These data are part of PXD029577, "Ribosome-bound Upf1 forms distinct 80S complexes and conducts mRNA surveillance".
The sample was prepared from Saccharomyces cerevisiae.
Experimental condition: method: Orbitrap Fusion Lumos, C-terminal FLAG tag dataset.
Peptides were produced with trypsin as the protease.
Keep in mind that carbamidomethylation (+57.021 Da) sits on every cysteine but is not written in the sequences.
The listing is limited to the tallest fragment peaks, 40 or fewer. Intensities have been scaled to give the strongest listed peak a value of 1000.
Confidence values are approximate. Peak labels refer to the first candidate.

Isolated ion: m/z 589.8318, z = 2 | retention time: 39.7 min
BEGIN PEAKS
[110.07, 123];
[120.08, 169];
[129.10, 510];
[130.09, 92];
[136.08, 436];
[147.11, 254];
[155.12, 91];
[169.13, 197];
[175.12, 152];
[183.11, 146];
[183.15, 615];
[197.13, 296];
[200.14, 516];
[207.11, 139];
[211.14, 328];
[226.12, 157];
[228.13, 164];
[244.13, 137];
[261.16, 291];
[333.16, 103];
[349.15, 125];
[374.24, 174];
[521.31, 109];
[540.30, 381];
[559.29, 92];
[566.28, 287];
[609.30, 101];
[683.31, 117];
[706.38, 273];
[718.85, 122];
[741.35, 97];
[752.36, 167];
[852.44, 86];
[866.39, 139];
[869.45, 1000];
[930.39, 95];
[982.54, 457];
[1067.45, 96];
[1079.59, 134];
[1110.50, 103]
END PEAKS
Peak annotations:
- 147.11: y1
- 261.16: y2
- 374.24: y3
- 521.31: y4
- 869.45: y7
- 982.54: y8
- 1079.59: y9
- 540.30: y9²⁺
- 197.13: b2
- 129.10: y1-H2O
- 130.09: y1-NH3
- 244.13: y2-NH3
- 169.13: a2
- 183.15: internal-PI-CO
- 200.14: internal-IN-CO
- 211.14: internal-PI
- 228.13: internal-IN
- 333.16: internal-NAF
- 349.15: internal-YNA
- 559.29: internal-PIYNA
- 120.08: F immonium
- 136.08: Y immonium
Proposed sequence: VPIYNAFINK - 0.99
Mods: none; Formula: C57H87N13O14; Theoretical neutral mass: 1177.6495 Da; Intensity explained: 73%; Backbone bonds with an ion: 7 of 9; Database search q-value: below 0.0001; Protein: U3 small nucleolar RNA-associated protein 5 (UTP5, Q04177); Measured neutral mass: 1177.649 Da; Order taken from the database: Y4-A6